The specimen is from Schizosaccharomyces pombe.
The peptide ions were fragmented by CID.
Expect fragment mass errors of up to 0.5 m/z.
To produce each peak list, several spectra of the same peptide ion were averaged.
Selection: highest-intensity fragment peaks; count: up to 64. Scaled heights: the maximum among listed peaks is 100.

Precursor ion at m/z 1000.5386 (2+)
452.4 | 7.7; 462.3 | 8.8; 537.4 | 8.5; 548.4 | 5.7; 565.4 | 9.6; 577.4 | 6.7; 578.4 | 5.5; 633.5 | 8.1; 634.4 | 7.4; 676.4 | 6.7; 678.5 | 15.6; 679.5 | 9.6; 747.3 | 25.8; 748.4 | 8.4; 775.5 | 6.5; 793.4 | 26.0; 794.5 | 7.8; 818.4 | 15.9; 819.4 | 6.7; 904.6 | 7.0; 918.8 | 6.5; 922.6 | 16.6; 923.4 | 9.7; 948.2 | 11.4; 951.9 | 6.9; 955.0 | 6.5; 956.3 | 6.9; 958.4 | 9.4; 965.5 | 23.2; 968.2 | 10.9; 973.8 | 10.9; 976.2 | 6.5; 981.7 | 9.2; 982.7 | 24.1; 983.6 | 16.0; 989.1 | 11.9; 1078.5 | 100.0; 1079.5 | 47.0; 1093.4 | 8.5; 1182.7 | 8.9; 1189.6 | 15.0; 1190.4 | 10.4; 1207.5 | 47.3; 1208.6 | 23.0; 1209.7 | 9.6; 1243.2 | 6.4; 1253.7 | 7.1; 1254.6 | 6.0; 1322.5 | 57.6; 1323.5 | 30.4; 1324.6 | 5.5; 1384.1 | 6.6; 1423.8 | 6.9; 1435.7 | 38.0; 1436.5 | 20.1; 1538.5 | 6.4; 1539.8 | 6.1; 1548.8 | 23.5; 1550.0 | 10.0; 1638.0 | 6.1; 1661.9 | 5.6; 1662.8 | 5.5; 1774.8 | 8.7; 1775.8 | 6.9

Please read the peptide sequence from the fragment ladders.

The precursor is at m/z 1000.5386, its charge is 2+, and its neutral mass is 1999.063 Da.

Starting from water plus a proton (19.018), the y series reads from the C-terminus:
y 462.3: +443.3 = residues left unassigned
y 577.4: +115.1 = D
y 747.3: +169.9 = tentatively A + V, or G + L/I, order unknown
y 818.4: +71.1 = A
y 981.7: +163.3 = Y
y 1078.5: +96.8 = P
y 1207.5: +129.0 = E
y 1322.5: +115.0 = D
y 1435.7: +113.2 = L/I
y 1548.8: +113.1 = L/I
y 1661.9: +113.1 = L/I
y 1774.8: +112.9 = L/I
What remains between the final y ion and the whole peptide (MH+)? 225.3 = tentatively K/Q + P, order unknown

b series (read from the N-terminus; start 1.007, a proton):
b 452.4: +451.4 = residues left unassigned
b 565.4: +113.0 = L/I
b 678.5: +113.1 = L/I
b 793.4: +114.9 = D
b 922.6: +129.2 = E
b 1182.7: +260.1 = tentatively E + M, or F + L/I, or L/I + M(+15.99), or P + Y, order unknown
b 1253.7: +71.0 = A
b 1423.8: +170.1 = tentatively A + V, or G + L/I, order unknown
b 1638.0: +214.2 = tentatively D + V, or L/I + T, order unknown
Delta mass, final b ion to full peptide (MH+ minus water): 344.1 = residues left unassigned

Given the precursor mass, the b ion at 1638.0 and the y ion at 462.3 break bonds that are 99.2 apart: V

Reading, N- to C-terminus: <gap 225.3>LLLLDEPYA<gap 170.1>DV<gap 344.1> (unresolved stretches are given as masses). Mass does not tell L from I, so L stands for either.

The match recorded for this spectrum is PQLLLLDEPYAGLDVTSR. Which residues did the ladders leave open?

225.3 Da is PQ, whose residues add up to 225.111.
170.1 Da is GL, whose residues add up to 170.106.
344.1 Da is TSR, whose residues add up to 344.181.
Calculated mass 1999.063 Da; observed 1999.063 Da.

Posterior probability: 0.99
Assigned peaks: 452.4 -> b(4) | 462.3 -> y(4) | 537.4 -> a(5) | 548.4 -> b(5)-NH3 | 565.4 -> b(5) | 577.4 -> y(5) | 678.5 -> b(6) | 747.3 -> y(7) | 748.4 -> y(7) iso1 | 775.5 -> b(7)-H2O | 793.4 -> b(7) | 794.5 -> b(7) iso1 | 818.4 -> y(8) | 819.4 -> y(8) iso1 | 904.6 -> b(8)-H2O | 922.6 -> b(8) | 923.4 -> b(8) iso1 | 951.9 -> y(17)^2+ | 981.7 -> y(9) | 1078.5 -> y(10) | 1079.5 -> y(10) iso1 | 1182.7 -> b(10) | 1189.6 -> y(11)-H2O | 1190.4 -> y(11)-H2O iso1 | 1207.5 -> y(11) | 1208.6 -> y(11) iso1 | 1253.7 -> b(11) | 1254.6 -> b(11) iso1 | 1322.5 -> y(12) | 1323.5 -> y(12) iso1 | 1423.8 -> b(13) | 1435.7 -> y(13) | 1436.5 -> y(13) iso1 | 1548.8 -> y(14) | 1550.0 -> y(14) iso1 | 1638.0 -> b(15) | 1661.9 -> y(15) | 1662.8 -> y(15) iso1 | 1774.8 -> y(16) | 1775.8 -> y(16) iso1